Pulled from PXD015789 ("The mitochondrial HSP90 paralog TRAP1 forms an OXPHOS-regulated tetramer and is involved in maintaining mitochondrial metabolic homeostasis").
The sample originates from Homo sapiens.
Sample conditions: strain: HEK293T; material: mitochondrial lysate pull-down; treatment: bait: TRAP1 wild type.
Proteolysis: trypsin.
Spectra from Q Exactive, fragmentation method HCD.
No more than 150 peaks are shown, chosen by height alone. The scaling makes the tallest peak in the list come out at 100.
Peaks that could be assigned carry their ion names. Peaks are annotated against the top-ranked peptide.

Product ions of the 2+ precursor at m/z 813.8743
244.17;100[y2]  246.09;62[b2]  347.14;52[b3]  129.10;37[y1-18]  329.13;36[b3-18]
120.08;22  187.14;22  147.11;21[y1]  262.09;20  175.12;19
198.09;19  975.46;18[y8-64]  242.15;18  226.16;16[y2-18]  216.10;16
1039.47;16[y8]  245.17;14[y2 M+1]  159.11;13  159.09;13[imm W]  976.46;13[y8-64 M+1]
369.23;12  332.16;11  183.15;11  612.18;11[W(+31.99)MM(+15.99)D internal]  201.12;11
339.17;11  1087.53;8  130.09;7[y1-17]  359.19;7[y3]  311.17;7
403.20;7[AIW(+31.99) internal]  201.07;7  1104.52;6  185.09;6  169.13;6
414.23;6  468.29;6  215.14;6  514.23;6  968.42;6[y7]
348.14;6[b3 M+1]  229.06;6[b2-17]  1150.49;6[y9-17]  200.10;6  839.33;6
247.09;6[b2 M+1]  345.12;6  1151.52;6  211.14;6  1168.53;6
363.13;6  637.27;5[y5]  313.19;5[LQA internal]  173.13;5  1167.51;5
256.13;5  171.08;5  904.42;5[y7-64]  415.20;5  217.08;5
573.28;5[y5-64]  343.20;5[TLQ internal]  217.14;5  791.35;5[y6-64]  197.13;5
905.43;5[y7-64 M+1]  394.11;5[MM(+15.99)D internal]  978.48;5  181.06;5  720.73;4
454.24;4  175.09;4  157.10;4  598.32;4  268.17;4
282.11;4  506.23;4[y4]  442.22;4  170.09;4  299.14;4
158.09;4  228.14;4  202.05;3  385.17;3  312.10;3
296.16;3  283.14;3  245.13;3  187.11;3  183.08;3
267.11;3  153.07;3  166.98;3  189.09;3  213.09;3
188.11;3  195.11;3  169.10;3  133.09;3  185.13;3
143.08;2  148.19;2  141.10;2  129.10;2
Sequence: MNTLQAIW(+31.99)MM(+15.99)DPK [leaning, 80%] / MNTLQAIW(+31.99)M(+15.99)MDPK [doubtful, 5%]
These differ only in where the modification sits.
Protein match: Heat shock protein 75 kDa, mitochondrial (TRAP1, Q12931)
Position in protein: 292-304
Taxon: Homo sapiens
Neutral mass: 1625.734 Da